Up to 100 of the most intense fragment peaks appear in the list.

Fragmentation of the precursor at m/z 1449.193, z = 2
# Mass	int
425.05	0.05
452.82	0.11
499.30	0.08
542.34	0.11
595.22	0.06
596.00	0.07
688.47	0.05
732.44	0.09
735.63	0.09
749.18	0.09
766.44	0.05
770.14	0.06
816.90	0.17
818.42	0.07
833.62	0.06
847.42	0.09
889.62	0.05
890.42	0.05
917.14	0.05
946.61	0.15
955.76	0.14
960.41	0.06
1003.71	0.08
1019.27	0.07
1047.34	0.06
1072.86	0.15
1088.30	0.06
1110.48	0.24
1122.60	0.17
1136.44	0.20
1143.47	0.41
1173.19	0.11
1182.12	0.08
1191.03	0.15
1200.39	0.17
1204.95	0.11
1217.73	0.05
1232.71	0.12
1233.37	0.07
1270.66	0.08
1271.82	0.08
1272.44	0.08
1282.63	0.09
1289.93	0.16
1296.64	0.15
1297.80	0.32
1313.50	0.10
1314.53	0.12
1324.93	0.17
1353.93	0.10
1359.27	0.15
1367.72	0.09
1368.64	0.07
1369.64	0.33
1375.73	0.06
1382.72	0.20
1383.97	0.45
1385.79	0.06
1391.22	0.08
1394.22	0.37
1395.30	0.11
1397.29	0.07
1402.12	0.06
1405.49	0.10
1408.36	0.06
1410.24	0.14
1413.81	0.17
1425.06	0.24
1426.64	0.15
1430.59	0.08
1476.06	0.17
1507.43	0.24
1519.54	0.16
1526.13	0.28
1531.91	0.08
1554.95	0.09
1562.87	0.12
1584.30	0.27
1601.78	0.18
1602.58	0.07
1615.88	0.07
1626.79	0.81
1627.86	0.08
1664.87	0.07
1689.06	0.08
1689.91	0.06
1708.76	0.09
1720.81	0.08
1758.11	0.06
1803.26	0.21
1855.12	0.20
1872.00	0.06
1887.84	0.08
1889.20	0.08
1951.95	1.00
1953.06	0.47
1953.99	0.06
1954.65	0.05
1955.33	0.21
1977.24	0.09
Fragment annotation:
595.22 → b6-H2O
732.44 → a7
766.44 → y7
946.61 → b9
1122.60 → y10
1143.47 → y22++
1296.64 → y12
1367.72 → y13
1368.64 → y13 iso1
1413.81 → y27++
1601.78 → b16
1602.58 → b16 iso1
1626.79 → y16
1627.86 → y16 iso1
1951.95 → y19
1953.06 → y19 iso1
Peptide: AAEEVIFGEPEVTTGASSDLQQVSSM[+15.9949]AK (probable)
Modified residues: oxidation on M26
Calculated mass: 2896.3648 Da
Bonds covered: 8 of 27
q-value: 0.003
Taxon: Ceratopteris richardii
Residues the ladder does not order: A2-I6, F7-E9, P10-V12, T13-G15, D19-Q21, Q22-K28

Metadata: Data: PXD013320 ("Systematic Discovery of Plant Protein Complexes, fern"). The sample was sourced from Ceratopteris richardii. Recorded for this sample: run type: fraction series; material: frond extract; extract: native extract, size exclusion chromatography. Proteins were cut into peptides with trypsin. Measured on Orbitrap Fusion. The fragment scans are low resolution (about ±0.5 m/z).